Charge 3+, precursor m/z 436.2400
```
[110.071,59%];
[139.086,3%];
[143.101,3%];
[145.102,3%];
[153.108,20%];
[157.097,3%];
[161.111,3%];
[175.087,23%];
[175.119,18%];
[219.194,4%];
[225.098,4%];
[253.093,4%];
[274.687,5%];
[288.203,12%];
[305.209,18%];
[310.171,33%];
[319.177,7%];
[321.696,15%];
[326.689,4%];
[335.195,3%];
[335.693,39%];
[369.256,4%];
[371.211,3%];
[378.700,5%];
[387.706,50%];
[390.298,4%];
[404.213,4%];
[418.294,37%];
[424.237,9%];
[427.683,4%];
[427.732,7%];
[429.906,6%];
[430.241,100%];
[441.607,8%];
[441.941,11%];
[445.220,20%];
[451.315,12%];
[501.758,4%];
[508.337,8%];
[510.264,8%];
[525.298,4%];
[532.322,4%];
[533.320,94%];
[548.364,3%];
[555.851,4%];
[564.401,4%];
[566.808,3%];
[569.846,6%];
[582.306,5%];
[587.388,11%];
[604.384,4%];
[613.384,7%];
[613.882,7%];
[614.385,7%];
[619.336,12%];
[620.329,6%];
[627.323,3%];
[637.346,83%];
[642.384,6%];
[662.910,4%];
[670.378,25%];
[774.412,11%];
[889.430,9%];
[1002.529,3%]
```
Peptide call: (+304.21)-IDHW(+15.99)FLR
Estimated confidence: 35%
Observed mass: 1305.698 Da
Identified fragments: {"H immonium": 110.07, "y1": 175.12, "int DH-28": 225.10, "int DH": 253.09, "y2": 288.20, "y4^2": 319.18, "b3-18^2": 326.69, "b3^2": 335.69, "y5^2": 387.71, "a1": 390.30, "b1": 418.29, "b4-18^2": 427.73, "precursor-18^3": 430.24, "y6^2": 445.22, "b5^2": 510.26, "b2": 533.32, "b6^2": 566.81, "y4-18": 619.34, "y4": 637.35, "a3": 642.38, "b3": 670.38, "y5": 774.41, "y6": 889.43}

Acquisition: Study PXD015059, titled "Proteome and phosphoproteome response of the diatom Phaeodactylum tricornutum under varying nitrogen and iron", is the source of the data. The specimen is from Phaeodactylum tricornutum. The sample: material: cells. Cleaved with trypsin. Data acquired on LTQ Orbitrap Velos.